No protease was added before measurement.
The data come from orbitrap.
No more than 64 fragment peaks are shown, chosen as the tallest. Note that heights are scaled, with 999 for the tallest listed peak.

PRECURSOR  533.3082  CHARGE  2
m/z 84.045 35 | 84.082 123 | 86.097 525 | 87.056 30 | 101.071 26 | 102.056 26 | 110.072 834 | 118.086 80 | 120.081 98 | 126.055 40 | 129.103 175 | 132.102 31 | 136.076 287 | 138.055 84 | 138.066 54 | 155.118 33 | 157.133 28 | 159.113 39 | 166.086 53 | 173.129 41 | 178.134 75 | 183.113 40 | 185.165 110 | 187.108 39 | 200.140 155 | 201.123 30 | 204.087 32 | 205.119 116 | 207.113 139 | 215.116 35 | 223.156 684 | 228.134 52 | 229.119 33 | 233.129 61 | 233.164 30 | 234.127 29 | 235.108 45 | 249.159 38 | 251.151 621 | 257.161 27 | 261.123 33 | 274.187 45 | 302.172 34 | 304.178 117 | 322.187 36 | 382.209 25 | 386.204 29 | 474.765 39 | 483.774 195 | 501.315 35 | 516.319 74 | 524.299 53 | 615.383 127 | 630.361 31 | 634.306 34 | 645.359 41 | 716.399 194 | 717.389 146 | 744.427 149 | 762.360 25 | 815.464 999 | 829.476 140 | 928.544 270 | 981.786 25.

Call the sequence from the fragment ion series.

With a charge of 2+, the precursor at m/z 533.3082 amounts to 1064.602 Da as a neutral molecule.

y series, C-terminal end first, starting from the mass of water plus a proton (19.018):
y1 118.086: +99.068 = V
y2 274.187: +156.101 = R
y4 516.319: +242.132 = a gap (could be E + L/I, or K + N, in either order)
y5 615.383: +99.064 = V
y6 744.427: +129.044 = E
y7 815.464: +71.037 = A
y8 928.544: +113.080 = L/I
Remaining mass between the last y ion and MH+: 137.07 = H

b ladder (N-terminus first), start = proton (1.007):
b2 251.151: +250.144 = a gap (could be H + L/I, in either order)
b3 322.187: +71.036 = A

That gives HLAEV(242.132 Da)RV; these steps do not settle the rest. Leu and Ile weigh the same, so both are written L.

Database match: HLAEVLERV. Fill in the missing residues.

242.132 Da is LE, whose residues add up to 242.127.
The peptide's calculated mass is 1064.598 Da.

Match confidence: 99%
Interpreted peaks:
| m/z | ion |
|---|---|
| 84.045 | imm(E-18) |
| 86.097 | imm(L/I) |
| 102.056 | imm(E) |
| 110.072 | imm(H) |
| 118.086 | y1 |
| 201.123 | internal EV-28 |
| 223.156 | a2 |
| 229.119 | internal EV |
| 251.151 | b2 |
| 257.161 | y2-17 |
| 274.187 | y2 |
| 304.178 | b3-18 |
| 322.187 | b3 |
| 386.204 | y3-17 |
| 474.765 | b8^2+ |
| 516.319 | y4 |
| 524.299 | parent-18^2+ |
| 615.383 | y5 |
| 744.427 | y6 |
| 815.464 | y7 |
| 928.544 | y8 |